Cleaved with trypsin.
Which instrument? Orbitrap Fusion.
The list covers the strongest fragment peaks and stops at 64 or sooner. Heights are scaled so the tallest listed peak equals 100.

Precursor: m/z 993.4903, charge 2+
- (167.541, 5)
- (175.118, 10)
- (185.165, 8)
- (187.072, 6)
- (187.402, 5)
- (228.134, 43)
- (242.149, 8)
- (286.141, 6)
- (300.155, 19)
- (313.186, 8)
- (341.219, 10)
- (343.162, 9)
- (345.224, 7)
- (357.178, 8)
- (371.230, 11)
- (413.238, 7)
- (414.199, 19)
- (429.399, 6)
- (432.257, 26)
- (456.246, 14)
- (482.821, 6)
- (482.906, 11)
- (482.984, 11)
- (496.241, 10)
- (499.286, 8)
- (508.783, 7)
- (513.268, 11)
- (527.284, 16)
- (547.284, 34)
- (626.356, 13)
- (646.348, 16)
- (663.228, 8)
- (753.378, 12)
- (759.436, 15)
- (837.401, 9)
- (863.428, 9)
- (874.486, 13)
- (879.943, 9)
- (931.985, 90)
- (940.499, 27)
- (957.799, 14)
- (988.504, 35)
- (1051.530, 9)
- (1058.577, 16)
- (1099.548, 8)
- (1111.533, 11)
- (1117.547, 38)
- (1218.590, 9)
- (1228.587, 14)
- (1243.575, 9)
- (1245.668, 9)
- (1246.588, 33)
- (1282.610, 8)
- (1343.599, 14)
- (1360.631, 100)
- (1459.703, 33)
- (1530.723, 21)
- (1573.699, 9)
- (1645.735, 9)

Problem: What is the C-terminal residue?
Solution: Residue: arginine (R).

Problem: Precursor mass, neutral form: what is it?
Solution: The calculation (m/z − 1.00728) × 2 returns 1984.966 Da.

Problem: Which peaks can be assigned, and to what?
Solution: 175.118 [y(1)]; 187.072 [internal DA]; 228.134 [b(2)]; 286.141 [internal DAV]; 300.155 [internal LDA]; 341.219 [b(3)]; 343.162 [internal NLD]; 345.224 [y(3)]; 414.199 [internal NLDA]; 432.257 [y(4)]; 456.246 [b(4)]; 499.286 [a(5)]; 527.284 [b(5)]; 547.284 [y(5)]; 626.356 [b(6)]; 646.348 [y(6)]; 759.436 [y(7)]; 988.504 [y(9)]; 1099.548 [y(10)-H2O]; 1117.547 [y(10)]; 1228.587 [y(11)-H2O]; 1246.588 [y(11)]; 1343.599 [y(12)-NH3]; 1360.631 [y(12)]; 1459.703 [y(13)]; 1530.723 [y(14)]

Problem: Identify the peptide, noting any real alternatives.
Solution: LNLDAVNEENDLVDSGLR
Conf.: 99%

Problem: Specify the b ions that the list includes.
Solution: b2, b3, b4, b5 and b6.

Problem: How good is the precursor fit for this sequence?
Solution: Using the theoretical m/z of 993.4924, one obtains an error of -2.1 ppm.

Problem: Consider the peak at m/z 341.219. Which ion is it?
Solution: What appears at m/z 341.219 is b(3), namely the first 3 residues (LNL), charge 1+.